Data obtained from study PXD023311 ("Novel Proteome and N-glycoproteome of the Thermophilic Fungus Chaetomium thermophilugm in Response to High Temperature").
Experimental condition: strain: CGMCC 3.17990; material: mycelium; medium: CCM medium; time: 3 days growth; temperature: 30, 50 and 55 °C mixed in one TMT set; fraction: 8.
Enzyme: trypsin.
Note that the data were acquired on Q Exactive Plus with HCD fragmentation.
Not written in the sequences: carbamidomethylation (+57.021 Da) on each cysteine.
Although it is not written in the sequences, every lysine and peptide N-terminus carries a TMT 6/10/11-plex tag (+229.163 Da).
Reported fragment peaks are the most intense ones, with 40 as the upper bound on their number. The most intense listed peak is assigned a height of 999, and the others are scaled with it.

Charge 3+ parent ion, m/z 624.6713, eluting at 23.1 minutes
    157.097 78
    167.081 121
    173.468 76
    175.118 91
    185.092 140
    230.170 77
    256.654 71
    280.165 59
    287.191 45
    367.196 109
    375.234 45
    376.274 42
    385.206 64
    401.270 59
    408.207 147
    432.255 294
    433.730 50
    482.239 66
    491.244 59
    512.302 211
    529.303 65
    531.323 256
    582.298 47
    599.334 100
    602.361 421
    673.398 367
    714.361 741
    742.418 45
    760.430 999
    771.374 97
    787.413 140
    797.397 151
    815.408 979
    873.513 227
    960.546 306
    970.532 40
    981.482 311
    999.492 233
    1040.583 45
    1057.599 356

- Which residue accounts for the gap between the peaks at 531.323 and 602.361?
  Subtraction gives 71.038, which matches the residue mass of alanine (A) (71.037).

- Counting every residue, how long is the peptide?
  Number of residues: 17.

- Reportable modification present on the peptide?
  No modification to report.

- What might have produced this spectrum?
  {"GPQSDTPSISAAVGSLR": "99%"}

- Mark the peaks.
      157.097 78 [int VG]
    167.081 121 [int PS-H2O]
    173.468 76 [unknown]
    175.118 91 [y1+]
    185.092 140 [int PS]
    230.170 77 [cleaved tag]
    256.654 71 [unknown]
    280.165 59 [unknown]
    287.191 45 [b1+]
    367.196 109 [unknown]
    375.234 45 [y3+]
    376.274 42 [unknown]
    385.206 64 [int PSIS]
    401.270 59 [unknown]
    408.207 147 [unknown]
    432.255 294 [y4+]
    433.730 50 [unknown]
    482.239 66 [unknown]
    491.244 59 [unknown]
    512.302 211 [b3+]
    529.303 65 [y11++]
    531.323 256 [y5+]
    582.298 47 [unknown]
    599.334 100 [b4+]
    602.361 421 [y6+]
    673.398 367 [y7+]
    714.361 741 [b5+]
    742.418 45 [y8-H2O+]
    760.430 999 [y8+]
    771.374 97 [unknown]
    787.413 140 [a6+]
    797.397 151 [b6-H2O+]
    815.408 979 [b6+]
    873.513 227 [y9+]
    960.546 306 [y10+]
    970.532 40 [unknown]
    981.482 311 [b8-H2O+]
    999.492 233 [b8+]
    1040.583 45 [unknown]
    1057.599 356 [y11+]

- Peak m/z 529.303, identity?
  Peak m/z 529.303 -> y11++: the last 11 residues (PSISAAVGSLR), charge 2+.

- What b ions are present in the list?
  b1, b3, b4, b5, b6 and b8.

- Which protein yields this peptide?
  Amidohydrolase-related domain-containing protein (CTHT_0019320, G0S318, Chaetomium thermophilum), residues 753 to 769.

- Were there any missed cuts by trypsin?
  The peptide contains none.